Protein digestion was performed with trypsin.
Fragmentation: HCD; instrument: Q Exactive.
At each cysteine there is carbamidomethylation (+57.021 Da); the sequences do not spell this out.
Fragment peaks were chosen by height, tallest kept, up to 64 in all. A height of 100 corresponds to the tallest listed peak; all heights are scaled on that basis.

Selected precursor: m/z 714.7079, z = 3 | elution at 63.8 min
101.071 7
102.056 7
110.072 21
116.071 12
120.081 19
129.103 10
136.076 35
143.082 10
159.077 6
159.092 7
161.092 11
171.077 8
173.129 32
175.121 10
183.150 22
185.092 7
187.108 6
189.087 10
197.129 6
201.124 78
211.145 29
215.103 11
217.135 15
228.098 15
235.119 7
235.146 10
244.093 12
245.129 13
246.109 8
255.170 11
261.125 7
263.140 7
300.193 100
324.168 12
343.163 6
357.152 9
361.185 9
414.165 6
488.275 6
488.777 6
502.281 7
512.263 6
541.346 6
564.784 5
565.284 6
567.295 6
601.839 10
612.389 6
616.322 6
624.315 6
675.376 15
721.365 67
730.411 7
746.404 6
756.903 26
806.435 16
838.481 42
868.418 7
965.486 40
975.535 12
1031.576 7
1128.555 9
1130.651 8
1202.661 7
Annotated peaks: 838.481 [y8], 136.076 [Imm-Y], 756.903 [y14 2+], 110.072 [Imm-H], 120.081 [Imm-F], 806.435 [y15 2+], 228.098 [b3-H2O], 675.376 [y13 2+], 244.093 [int(GAD)], 975.535 [y9], 161.092 [a2], 189.087 [b2], 601.839 [y12 2+], 175.121 [y1], 246.109 [b3], 171.077 [b2-H2O], 1202.661 [y12], 102.056 [Imm-E], 541.346 [y5], 488.777 [y9 2+ M+1], 343.163 [int(GADV)], 414.165 [b5-H2O], 488.275 [y9 2+], 612.389 [y6]
Leading candidate: STGADVVYFGGLHPEAGPLVR
Chance of being right: 0.99
Modifications: none | Formula: C97H148N26O29 | Calculated monoisotopic mass: 2141.0906 Da | Precursor error: +5.3 ppm | Intensity explained: 33% | Backbone bonds with an ion: 11 of 20